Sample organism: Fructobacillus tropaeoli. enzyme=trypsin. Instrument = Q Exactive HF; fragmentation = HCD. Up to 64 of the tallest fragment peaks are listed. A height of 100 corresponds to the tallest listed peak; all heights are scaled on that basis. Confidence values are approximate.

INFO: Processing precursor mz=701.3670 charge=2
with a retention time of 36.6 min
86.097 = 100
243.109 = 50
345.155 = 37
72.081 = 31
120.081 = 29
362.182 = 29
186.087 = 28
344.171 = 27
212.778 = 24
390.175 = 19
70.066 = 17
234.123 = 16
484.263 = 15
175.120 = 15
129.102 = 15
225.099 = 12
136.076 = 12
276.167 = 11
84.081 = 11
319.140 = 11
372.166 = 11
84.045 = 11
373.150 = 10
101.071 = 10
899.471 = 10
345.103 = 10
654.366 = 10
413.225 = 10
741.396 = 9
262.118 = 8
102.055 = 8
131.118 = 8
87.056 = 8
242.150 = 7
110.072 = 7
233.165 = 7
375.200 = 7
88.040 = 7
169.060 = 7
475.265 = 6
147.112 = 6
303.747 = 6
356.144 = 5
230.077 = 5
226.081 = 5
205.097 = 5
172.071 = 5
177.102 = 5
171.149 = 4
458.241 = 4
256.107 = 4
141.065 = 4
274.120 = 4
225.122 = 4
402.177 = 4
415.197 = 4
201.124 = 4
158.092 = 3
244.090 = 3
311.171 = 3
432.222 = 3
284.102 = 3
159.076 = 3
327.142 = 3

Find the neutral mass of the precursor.
It is 1400.719 Da, since (m/z − 1.00728) × 2 gives that value.

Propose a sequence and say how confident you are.
1. ANGFIGTSGIAHTR, probability 99%

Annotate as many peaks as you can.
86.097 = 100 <Imm-L/I>
243.109 = 50 <b_3>
345.155 = 37 <unknown>
72.081 = 31 <unknown>
120.081 = 29 <Imm-F>
362.182 = 29 <a_4>
186.087 = 28 <b_2>
344.171 = 27 <unknown>
212.778 = 24 <unknown>
390.175 = 19 <b_4>
70.066 = 17 <unknown>
234.123 = 16 <unknown>
484.263 = 15 <y_4>
175.120 = 15 <y_1>
129.102 = 15 <unknown>
225.099 = 12 <b_3-H2O>
136.076 = 12 <unknown>
276.167 = 11 <y_2>
84.081 = 11 <unknown>
319.140 = 11 <internal NGF>
372.166 = 11 <b_4-H2O>
84.045 = 11 <unknown>
373.150 = 10 <b_4-NH3>
101.071 = 10 <unknown>
899.471 = 10 <y_9>
345.103 = 10 <unknown>
654.366 = 10 <y_6>
413.225 = 10 <y_3>
741.396 = 9 <y_7>
262.118 = 8 <unknown>
102.055 = 8 <unknown>
131.118 = 8 <unknown>
87.056 = 8 <Imm-N>
242.150 = 7 <internal GIA>
110.072 = 7 <Imm-H>
233.165 = 7 <unknown>
375.200 = 7 <internal GFIG>
88.040 = 7 <unknown>
169.060 = 7 <b_2-NH3>
475.265 = 6 <unknown>
147.112 = 6 <unknown>
303.747 = 6 <unknown>
356.144 = 5 <unknown>
230.077 = 5 <unknown>
226.081 = 5 <b_3-NH3>
205.097 = 5 <internal GF>
172.071 = 5 <internal NG>
177.102 = 5 <internal GF-CO>
171.149 = 4 <unknown>
458.241 = 4 <unknown>
256.107 = 4 <unknown>
141.065 = 4 <internal GT-H2O>
274.120 = 4 <unknown>
225.122 = 4 <unknown>
402.177 = 4 <unknown>
415.197 = 4 <unknown>
201.124 = 4 <unknown>
158.092 = 3 <a_2>
244.090 = 3 <unknown>
311.171 = 3 <unknown>
432.222 = 3 <internal NGFI>
284.102 = 3 <unknown>
159.076 = 3 <internal GT>
327.142 = 3 <unknown>

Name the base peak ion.
m/z 86.097 is assigned as Imm-L/I, that is, the immonium ion of leucine or isoleucine.